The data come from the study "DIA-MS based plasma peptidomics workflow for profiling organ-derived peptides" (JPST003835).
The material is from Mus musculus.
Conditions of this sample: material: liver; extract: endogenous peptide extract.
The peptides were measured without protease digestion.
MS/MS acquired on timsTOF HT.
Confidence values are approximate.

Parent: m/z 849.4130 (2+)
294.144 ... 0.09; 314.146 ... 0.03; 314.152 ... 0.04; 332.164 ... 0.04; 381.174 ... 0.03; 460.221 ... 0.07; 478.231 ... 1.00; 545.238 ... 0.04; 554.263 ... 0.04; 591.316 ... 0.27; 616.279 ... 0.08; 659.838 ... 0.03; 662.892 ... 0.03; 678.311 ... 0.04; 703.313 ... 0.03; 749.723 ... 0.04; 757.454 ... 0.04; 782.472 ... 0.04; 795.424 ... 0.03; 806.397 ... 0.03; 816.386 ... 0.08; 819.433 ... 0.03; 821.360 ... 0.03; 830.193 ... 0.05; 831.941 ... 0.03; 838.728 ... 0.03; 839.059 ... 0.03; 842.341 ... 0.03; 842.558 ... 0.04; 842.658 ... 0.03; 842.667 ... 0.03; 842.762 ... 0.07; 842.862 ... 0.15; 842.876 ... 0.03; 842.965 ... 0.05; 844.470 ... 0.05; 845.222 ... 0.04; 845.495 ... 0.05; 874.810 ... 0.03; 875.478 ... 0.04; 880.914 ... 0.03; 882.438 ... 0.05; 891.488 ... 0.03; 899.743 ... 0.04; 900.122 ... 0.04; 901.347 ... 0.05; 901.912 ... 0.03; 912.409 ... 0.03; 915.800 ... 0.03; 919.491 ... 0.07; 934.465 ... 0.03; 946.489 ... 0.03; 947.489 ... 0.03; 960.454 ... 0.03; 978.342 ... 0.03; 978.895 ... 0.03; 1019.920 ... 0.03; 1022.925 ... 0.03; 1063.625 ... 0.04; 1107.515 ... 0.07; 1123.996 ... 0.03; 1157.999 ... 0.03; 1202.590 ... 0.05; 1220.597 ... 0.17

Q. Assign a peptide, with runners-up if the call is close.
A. (ac)-MQKDASLSGFLPSFQ - 99%

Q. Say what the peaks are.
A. y4 at 478.231; y5 at 591.316; b11 at 1220.597; y2 at 294.144; b5 at 616.279; b7 at 816.386; y4-18 at 460.221; b10 at 1107.515; y8 at 882.438; b11-18 at 1202.590; b10^2 at 554.263; internal PSF at 332.164; internal PSF-18 at 314.152; b4 at 545.238; b9 at 960.454; y3 at 381.174; b6 at 703.313